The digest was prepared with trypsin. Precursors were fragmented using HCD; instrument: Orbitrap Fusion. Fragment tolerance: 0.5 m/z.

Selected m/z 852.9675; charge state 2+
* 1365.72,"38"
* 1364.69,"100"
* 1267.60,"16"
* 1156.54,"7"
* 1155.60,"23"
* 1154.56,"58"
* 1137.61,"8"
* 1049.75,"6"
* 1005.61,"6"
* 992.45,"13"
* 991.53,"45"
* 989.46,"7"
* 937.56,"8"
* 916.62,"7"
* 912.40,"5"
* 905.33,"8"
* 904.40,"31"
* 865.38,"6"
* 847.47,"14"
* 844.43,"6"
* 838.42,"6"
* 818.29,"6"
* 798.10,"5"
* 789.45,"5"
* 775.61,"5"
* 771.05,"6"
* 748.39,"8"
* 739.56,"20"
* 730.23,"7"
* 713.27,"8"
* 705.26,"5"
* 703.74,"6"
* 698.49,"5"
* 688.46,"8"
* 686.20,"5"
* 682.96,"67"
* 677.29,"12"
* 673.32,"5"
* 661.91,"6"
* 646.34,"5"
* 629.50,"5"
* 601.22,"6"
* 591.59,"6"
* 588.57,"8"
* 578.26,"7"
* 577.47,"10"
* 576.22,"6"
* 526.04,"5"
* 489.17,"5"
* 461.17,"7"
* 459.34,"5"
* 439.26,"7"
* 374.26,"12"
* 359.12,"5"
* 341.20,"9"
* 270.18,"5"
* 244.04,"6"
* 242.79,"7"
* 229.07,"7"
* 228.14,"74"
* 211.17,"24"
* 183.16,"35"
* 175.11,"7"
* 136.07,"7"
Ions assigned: y1 +R 175.11, y4 +SQV 489.17, y5 +S 576.22, y6 +T 677.29, y8 +GL 847.47, y9 +G 904.40, y10 +S 991.53, y11 +Y 1154.56, y12 +L 1267.60, y13 +P 1364.69, y13++ 682.96, y14++ +I 739.56, b2 +LN 228.14, b3 +I 341.20, y11-NH3 1137.61, b2-NH3 211.17, imm(Y) 136.07, y9 isotope 905.33, y10 isotope 992.45, y11 isotope 1155.60, y13 isotope 1365.72
Interpretation: LNIPLYSGGLTSSQVR
Est. probability: 65%
Other candidates: LNIPIYSGGLTSSQVR (prob. 30%)
I/L variants: identical fragment masses.
Precursor neutral mass: 1703.920 Da